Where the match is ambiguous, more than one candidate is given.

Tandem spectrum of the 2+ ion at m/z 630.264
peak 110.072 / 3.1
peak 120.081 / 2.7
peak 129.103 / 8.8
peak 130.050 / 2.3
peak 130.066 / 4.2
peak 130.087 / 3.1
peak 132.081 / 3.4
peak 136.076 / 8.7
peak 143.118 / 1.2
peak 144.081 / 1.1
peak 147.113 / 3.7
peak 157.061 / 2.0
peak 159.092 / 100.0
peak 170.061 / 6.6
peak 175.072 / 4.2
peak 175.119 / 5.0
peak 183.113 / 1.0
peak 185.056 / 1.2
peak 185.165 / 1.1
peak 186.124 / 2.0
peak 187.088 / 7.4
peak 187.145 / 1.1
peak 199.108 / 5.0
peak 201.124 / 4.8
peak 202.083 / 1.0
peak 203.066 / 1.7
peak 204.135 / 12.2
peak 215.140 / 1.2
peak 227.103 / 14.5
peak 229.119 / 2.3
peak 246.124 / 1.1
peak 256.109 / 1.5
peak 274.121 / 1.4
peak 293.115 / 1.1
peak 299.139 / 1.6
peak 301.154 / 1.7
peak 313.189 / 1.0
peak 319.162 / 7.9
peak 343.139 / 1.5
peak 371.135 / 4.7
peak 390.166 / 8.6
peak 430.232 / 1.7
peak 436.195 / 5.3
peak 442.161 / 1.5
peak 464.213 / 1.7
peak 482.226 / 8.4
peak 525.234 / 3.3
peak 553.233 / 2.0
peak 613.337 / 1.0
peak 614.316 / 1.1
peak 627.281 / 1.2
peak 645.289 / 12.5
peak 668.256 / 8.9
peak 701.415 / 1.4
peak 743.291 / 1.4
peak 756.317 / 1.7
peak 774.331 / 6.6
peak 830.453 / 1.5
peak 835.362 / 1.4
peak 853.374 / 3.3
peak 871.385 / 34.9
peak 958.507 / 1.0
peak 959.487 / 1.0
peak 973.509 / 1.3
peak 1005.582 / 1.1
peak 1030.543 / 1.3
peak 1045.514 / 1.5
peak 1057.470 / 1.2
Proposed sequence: DSWPEYYDGK
Certainty: 0.99
Next best: -
Modified residues: none | Elemental formula: C58H74N12O20 | Monoisotopic mass: 1258.5142 Da | Measured neutral mass: 1258.513 Da
Ions assigned: 159.092 immonium W | 871.385 y7 | 227.103 internal PE | 645.289 y5 | 204.135 y2 | 668.256 internal PEYYD | 129.103 y1-18 | 136.076 immonium Y | 390.166 internal PEY | 482.226 y4 | 319.162 y3 | 774.331 y6 | 436.195 y7^2+ | 199.108 internal PE-28 | 371.135 b3-18 | 175.072 a2 | 147.113 y1 | 853.374 y7-18 | 130.087 y1-17 | 553.233 internal PEYY | 186.124 y2-18 | 464.213 y4-18 | 203.066 b2 | 301.154 y3-18 | 756.317 y6-18 | 256.109 internal SW-18 | 442.161 internal YYD | 274.121 internal SW | 185.056 b2-18 | 1057.470 y8 | 627.281 y5-18 | 293.115 internal EY | 246.124 internal SW-28

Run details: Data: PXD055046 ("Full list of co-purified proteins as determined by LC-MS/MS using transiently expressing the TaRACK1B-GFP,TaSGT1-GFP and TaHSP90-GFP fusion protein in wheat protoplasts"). The origin of the sample is Triticum aestivum. Recorded for this sample: material: protoplasts; genotype: transient expression of TaSGT1-GFP; treatment: bait TaSGT1-GFP; time: 16 h after transfection; extract: immunoprecipitation eluate. Protein digestion was performed with trypsin. The data were collected using HCD fragmentation.